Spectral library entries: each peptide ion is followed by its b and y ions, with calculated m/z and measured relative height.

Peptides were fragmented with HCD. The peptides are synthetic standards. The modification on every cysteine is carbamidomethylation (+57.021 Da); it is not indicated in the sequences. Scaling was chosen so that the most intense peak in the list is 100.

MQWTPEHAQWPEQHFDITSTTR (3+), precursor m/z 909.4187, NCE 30
m_z=1431.69 | int=49 | assignment=y12
m_z=1234.07 | int=10 | assignment=y20^2
m_z=1090.51 | int=54 | assignment=y18^2
m_z=1077.53 | int=26 | assignment=y9
m_z=977.46 | int=24 | assignment=y16^2
m_z=940.47 | int=49 | assignment=y8
m_z=908.93 | int=12 | assignment=y15^2
m_z=809.39 | int=12 | assignment=y13^2
m_z=793.41 | int=41 | assignment=y7
m_z=716.35 | int=44 | assignment=y12^2
m_z=678.38 | int=29 | assignment=y6
m_z=565.29 | int=20 | assignment=y5
m_z=547.23 | int=12 | assignment=b4
m_z=464.25 | int=8 | assignment=y4
m_z=446.19 | int=35 | assignment=b3
m_z=260.11 | int=100 | assignment=b2
m_z=175.12 | int=6 | assignment=y1

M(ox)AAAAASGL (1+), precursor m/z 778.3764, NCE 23
m_z=647.28 | int=25 | assignment=b8
m_z=590.26 | int=64 | assignment=b7
m_z=560.30 | int=12 | assignment=y7
m_z=503.23 | int=100 | assignment=b6
m_z=489.27 | int=24 | assignment=y6
m_z=432.19 | int=68 | assignment=b5
m_z=418.23 | int=12 | assignment=y5
m_z=361.15 | int=38 | assignment=b4
m_z=347.19 | int=5 | assignment=y4
m_z=290.12 | int=16 | assignment=b3
m_z=276.16 | int=4 | assignment=y3
m_z=219.08 | int=8 | assignment=b2

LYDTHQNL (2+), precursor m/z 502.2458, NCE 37
m_z=890.40 | int=60 | assignment=y7
m_z=727.34 | int=93 | assignment=y6
m_z=612.31 | int=100 | assignment=y5
m_z=511.26 | int=94 | assignment=y4
m_z=374.20 | int=53 | assignment=y3
m_z=277.15 | int=37 | assignment=b2
m_z=256.13 | int=22 | assignment=y4^2
m_z=132.10 | int=69 | assignment=y1

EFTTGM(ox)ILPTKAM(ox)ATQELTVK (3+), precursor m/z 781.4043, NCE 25
m_z=1033.55 | int=22 | assignment=y19^2
m_z=983.02 | int=39 | assignment=y18^2
m_z=932.50 | int=43 | assignment=y17^2
m_z=830.47 | int=15 | assignment=y15^2
m_z=773.93 | int=45 | assignment=y14^2
m_z=717.39 | int=100 | assignment=y13^2
m_z=479.21 | int=8 | assignment=b4
m_z=460.31 | int=7 | assignment=y4
m_z=378.17 | int=15 | assignment=b3
m_z=347.23 | int=8 | assignment=y3
m_z=277.12 | int=9 | assignment=b2
m_z=147.11 | int=19 | assignment=y1

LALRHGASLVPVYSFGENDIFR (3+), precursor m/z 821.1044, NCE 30
m_z=1443.69 | int=72 | assignment=y12
m_z=1346.64 | int=11 | assignment=y11
m_z=1247.57 | int=52 | assignment=y10
m_z=1214.74 | int=6 | assignment=b12
m_z=1139.09 | int=5 | assignment=y20^2
m_z=1084.51 | int=46 | assignment=y9
m_z=1018.62 | int=100 | assignment=b10
m_z=997.47 | int=32 | assignment=y8
m_z=919.55 | int=40 | assignment=b9
m_z=850.41 | int=52 | assignment=y7
m_z=806.46 | int=16 | assignment=b8
m_z=806.45 | int=16 | assignment=b15^2
m_z=793.38 | int=12 | assignment=y6
m_z=732.92 | int=2 | assignment=b14^2
m_z=722.35 | int=28 | assignment=y12^2
m_z=719.43 | int=6 | assignment=b7
m_z=689.40 | int=3 | assignment=b13^2
m_z=664.34 | int=14 | assignment=y5
m_z=624.29 | int=3 | assignment=y10^2
m_z=607.87 | int=11 | assignment=b12^2
m_z=591.37 | int=3 | assignment=b5
m_z=558.34 | int=20 | assignment=b11^2
m_z=550.30 | int=4 | assignment=y4
m_z=509.81 | int=60 | assignment=b10^2
m_z=499.24 | int=5 | assignment=y8^2
m_z=460.28 | int=76 | assignment=b9^2
m_z=454.31 | int=5 | assignment=b4
m_z=435.27 | int=15 | assignment=y3
m_z=403.74 | int=75 | assignment=b8^2
m_z=360.22 | int=7 | assignment=b7^2
m_z=324.70 | int=2 | assignment=b6^2
m_z=322.19 | int=9 | assignment=y2
m_z=298.21 | int=1 | assignment=b3
m_z=185.13 | int=4 | assignment=b2
m_z=175.12 | int=10 | assignment=y1

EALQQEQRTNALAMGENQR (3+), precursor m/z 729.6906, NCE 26
m_z=1453.74 | int=1 | assignment=b13
m_z=1269.62 | int=7 | assignment=b11
m_z=1198.58 | int=1 | assignment=b10
m_z=1103.53 | int=4 | assignment=y10
m_z=1084.54 | int=1 | assignment=b9
m_z=993.99 | int=13 | assignment=y17^2
m_z=989.48 | int=14 | assignment=y9
m_z=983.49 | int=2 | assignment=b8
m_z=937.45 | int=40 | assignment=y16^2
m_z=918.45 | int=32 | assignment=y8
m_z=873.42 | int=56 | assignment=y15^2
m_z=809.39 | int=39 | assignment=y14^2
m_z=805.36 | int=100 | assignment=y7
m_z=792.89 | int=1 | assignment=b14^2
m_z=744.87 | int=20 | assignment=y13^2
m_z=734.33 | int=72 | assignment=y6
m_z=727.37 | int=24 | assignment=b13^2
m_z=699.33 | int=3 | assignment=b6
m_z=691.85 | int=19 | assignment=b12^2
m_z=680.84 | int=18 | assignment=y12^2
m_z=635.31 | int=75 | assignment=b11^2
m_z=603.28 | int=74 | assignment=y5
m_z=599.79 | int=14 | assignment=b10^2
m_z=570.29 | int=4 | assignment=b5
m_z=546.26 | int=10 | assignment=y4
m_z=542.77 | int=4 | assignment=b9^2
m_z=495.25 | int=1 | assignment=y9^2
m_z=492.25 | int=1 | assignment=b8^2
m_z=459.73 | int=5 | assignment=y8^2
m_z=442.23 | int=5 | assignment=b4
m_z=417.22 | int=8 | assignment=y3
m_z=403.18 | int=6 | assignment=y7^2
m_z=367.67 | int=10 | assignment=y6^2
m_z=314.17 | int=9 | assignment=b3
m_z=303.18 | int=1 | assignment=y2
m_z=201.09 | int=20 | assignment=b2
m_z=175.12 | int=1 | assignment=y1

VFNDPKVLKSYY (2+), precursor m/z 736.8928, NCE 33
m_z=1226.64 | int=10 | assignment=y10
m_z=1128.64 | int=11 | assignment=b10
m_z=1112.60 | int=6 | assignment=y9
m_z=1041.61 | int=15 | assignment=b9
m_z=997.57 | int=91 | assignment=y8
m_z=913.51 | int=51 | assignment=b8
m_z=900.52 | int=10 | assignment=y7
m_z=800.43 | int=41 | assignment=b7
m_z=772.42 | int=32 | assignment=y6
m_z=701.36 | int=20 | assignment=b6
m_z=687.36 | int=36 | assignment=y11^2
m_z=673.36 | int=31 | assignment=y5
m_z=646.36 | int=15 | assignment=b11^2
m_z=613.82 | int=27 | assignment=y10^2
m_z=564.82 | int=29 | assignment=b10^2
m_z=560.27 | int=38 | assignment=y4
m_z=556.80 | int=5 | assignment=y9^2
m_z=499.29 | int=51 | assignment=y8^2
m_z=476.21 | int=49 | assignment=b4
m_z=450.76 | int=5 | assignment=y7^2
m_z=432.18 | int=7 | assignment=y3
m_z=361.19 | int=24 | assignment=b3
m_z=345.14 | int=55 | assignment=y2
m_z=247.14 | int=100 | assignment=b2
m_z=182.08 | int=38 | assignment=y1

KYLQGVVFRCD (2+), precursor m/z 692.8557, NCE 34
m_z=1256.61 | int=36 | assignment=y10
m_z=1093.55 | int=79 | assignment=y9
m_z=980.46 | int=67 | assignment=y8
m_z=935.53 | int=1 | assignment=b8
m_z=852.40 | int=100 | assignment=y7
m_z=795.38 | int=15 | assignment=y6
m_z=788.47 | int=3 | assignment=b7
m_z=696.31 | int=36 | assignment=y5
m_z=689.40 | int=6 | assignment=b6
m_z=626.34 | int=2 | assignment=b10^2
m_z=597.24 | int=24 | assignment=y4
m_z=590.33 | int=1 | assignment=b5
m_z=546.32 | int=4 | assignment=b9^2
m_z=533.31 | int=6 | assignment=b4
m_z=490.73 | int=1 | assignment=y8^2
m_z=450.18 | int=12 | assignment=y3
m_z=405.25 | int=19 | assignment=b3
m_z=294.08 | int=13 | assignment=y2
m_z=292.17 | int=25 | assignment=b2
m_z=134.04 | int=1 | assignment=y1